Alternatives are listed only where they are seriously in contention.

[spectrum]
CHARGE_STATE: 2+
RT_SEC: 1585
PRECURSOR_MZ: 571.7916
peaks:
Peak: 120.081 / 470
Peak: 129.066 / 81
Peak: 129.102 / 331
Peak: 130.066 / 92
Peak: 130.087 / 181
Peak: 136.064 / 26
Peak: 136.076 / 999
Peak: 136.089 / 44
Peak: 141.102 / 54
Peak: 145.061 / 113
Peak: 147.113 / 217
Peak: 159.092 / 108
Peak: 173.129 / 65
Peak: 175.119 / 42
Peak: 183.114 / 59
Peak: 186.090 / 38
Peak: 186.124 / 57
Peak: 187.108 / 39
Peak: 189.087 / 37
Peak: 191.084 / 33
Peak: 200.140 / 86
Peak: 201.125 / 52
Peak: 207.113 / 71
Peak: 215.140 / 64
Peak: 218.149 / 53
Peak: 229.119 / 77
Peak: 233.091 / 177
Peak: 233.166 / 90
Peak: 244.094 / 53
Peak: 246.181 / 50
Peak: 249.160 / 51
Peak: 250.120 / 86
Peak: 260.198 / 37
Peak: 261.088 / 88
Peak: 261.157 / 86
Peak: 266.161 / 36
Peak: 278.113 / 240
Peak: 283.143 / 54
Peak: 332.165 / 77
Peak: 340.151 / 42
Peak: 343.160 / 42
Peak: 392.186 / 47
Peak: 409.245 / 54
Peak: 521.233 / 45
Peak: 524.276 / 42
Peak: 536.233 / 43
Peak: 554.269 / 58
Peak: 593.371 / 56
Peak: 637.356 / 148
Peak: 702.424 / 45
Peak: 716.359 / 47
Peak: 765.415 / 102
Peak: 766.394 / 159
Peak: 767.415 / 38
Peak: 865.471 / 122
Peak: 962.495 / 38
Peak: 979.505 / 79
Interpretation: YNVEIDYVK (0.99)
Mods: none
Calculated mass: 1141.5655 Da
Mass error: +2.7 ppm
Intensity explained: 52%
Backbone bonds with an ion: 8 of 8
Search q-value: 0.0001
Marked peaks:
y1-H2O	129.102
y1-NH3	130.087
immonium Y	136.076
y1	147.113
VE-CO internal	201.125
VE internal	229.119
y2	246.181
a2	250.120
b2-NH3	261.088
b2	278.113
NVE internal	343.160
y3	409.245
y4	524.276
y5	637.356
y6	766.394
y7	865.471
y8-NH3	962.495
y8	979.505

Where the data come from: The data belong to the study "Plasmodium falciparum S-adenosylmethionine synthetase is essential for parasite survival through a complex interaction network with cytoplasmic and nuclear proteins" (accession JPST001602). The sample: organism: Plasmodium falciparum; strain: NF54; extract: streptavidin pull-down of biotinylated proteins; method: nanoLC-MS/MS Orbitrap Exploris 480 DDA positive mode. Digest: trypsin. Acquired with HCD fragmentation.